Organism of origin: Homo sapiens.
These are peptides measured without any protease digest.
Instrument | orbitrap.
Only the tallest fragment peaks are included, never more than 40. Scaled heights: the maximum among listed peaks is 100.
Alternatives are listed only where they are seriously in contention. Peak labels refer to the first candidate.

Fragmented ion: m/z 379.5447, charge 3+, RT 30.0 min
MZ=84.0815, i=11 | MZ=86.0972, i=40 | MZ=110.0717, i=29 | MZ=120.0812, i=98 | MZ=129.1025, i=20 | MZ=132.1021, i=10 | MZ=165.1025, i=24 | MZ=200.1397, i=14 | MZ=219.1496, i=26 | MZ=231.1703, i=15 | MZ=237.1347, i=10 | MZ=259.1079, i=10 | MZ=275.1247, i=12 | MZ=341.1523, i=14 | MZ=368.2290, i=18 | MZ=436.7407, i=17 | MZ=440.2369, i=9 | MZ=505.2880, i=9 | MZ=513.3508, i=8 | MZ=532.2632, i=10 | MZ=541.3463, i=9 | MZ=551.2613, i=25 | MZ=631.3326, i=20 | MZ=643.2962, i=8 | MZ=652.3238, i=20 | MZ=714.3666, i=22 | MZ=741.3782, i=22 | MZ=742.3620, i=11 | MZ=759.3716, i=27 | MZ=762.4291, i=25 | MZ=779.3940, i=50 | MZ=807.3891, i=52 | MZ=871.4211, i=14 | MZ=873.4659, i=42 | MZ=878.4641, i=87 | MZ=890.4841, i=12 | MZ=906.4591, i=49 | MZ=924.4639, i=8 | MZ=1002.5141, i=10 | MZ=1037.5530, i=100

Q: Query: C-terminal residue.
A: Leucine or isoleucine [L/I].

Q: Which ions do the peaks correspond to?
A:
ion	m/z
y1	132.1021
y2	231.1703
y3	368.2290
y4	505.2880
y6	762.4291
y7	890.4841
y8	1037.5530
b7	906.4591
y7-NH3	873.4659
y7-H2O^2+	436.7407
a2	219.1496
a7	878.4641
internal HV	237.1347
internal HH	275.1247
internal EKHH	532.2632
K-NH3 immonium	84.0815
L/I immonium	86.0972
H immonium	110.0717
F immonium	120.0812

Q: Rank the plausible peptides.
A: VFQEKHHVI
Confidence in the match: 0.99